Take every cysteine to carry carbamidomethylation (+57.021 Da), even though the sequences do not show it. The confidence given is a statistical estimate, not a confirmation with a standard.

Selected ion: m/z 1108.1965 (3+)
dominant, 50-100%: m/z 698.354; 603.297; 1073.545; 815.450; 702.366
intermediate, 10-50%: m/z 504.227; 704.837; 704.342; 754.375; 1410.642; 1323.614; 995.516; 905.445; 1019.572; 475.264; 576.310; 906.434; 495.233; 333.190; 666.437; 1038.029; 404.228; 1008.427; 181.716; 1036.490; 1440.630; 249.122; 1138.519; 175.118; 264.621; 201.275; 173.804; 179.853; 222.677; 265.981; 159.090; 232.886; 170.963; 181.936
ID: HSAHAVVIGSGGYGNVFFLSTNAMGSNATAAWK, probability 90%
Modified residues: none | Elemental formula: C148H220N42O44S | Calculated mass: 3321.5989 Da | Mass error: -9.4 ppm | Cleavages seen: 12 of 32 | Source protein: succinate dehydrogenase (Fjoh_0676, A5FM52) | Location: 217-249 | Organism: Flavobacterium johnsoniae | Residues whose order the peaks leave open: H1-A5, G9-G12, Y13-N15, V16-A23, G25-A28, W32-K33
Fragment assignments: immonium W (159.090), y2 (333.190), y3 (404.228), y4 (475.264), b5 (504.227), y5 (576.310), b6 (603.297), b7 (702.366), b15(2+) (704.342), b15(2+) M+1 (704.837), b8 (815.450), y9 (905.445), y10 (1036.490), b12 (1073.545)

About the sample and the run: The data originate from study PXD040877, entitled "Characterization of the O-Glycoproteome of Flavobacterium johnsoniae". This one is from Flavobacterium johnsoniae UW101. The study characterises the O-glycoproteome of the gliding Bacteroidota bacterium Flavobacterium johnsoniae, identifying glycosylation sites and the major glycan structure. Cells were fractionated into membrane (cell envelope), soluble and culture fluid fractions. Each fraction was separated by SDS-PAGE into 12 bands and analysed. Sample conditions: strain: UW101; material: soluble fraction; extract: SDS-PAGE gel bands, trypsin digest. Proteolysis was carried out with trypsin. Note that the instrument was Orbitrap Fusion Lumos.